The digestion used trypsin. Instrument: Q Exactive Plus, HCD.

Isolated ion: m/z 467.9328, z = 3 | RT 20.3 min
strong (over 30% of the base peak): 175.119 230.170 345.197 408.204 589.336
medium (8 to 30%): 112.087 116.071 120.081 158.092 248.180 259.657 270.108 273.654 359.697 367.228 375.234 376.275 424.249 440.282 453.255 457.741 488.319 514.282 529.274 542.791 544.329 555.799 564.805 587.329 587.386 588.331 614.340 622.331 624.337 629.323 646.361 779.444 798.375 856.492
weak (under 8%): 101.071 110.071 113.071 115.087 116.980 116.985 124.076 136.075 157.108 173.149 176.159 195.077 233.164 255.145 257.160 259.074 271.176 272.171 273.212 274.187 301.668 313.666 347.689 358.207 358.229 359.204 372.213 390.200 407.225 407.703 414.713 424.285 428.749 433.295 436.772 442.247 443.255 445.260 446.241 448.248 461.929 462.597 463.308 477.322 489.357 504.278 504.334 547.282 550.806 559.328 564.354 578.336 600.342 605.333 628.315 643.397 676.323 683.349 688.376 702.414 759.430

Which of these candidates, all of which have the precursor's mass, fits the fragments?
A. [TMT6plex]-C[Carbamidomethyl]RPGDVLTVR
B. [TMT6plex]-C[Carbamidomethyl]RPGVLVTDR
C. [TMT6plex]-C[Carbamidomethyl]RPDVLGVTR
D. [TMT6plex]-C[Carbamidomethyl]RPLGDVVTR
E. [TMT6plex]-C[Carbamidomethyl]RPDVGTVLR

Candidate A. Count the b and y ions that match: 16 for A, 8 for B, 9 for C, 11 for D and 9 for E.

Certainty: near certain, 99%
Fragment assignments:
112.087	immonium R-NH3
157.108	y(1)-H2O
158.092	y(1)-NH3
175.119	y(1)
230.170	intact tag
257.160	y(2)-NH3
270.108	int. PGD
273.654	b(2)++
274.187	y(2)
313.666	b(3)-NH3++
358.207	y(3)-NH3
375.234	y(3)
390.200	b(1)
408.204	b(5)++
428.749	y(8)++
457.741	b(6)++
461.929	parent-H2O+++
488.319	y(4)
514.282	b(7)++
529.274	b(2)-NH3
555.799	b(8)-H2O++
564.805	b(8)++
587.386	y(5)
605.333	b(9)-H2O++
614.340	b(9)++
683.349	b(4)-NH3
702.414	y(6)
759.430	y(7)
798.375	b(5)-NH3
856.492	y(8)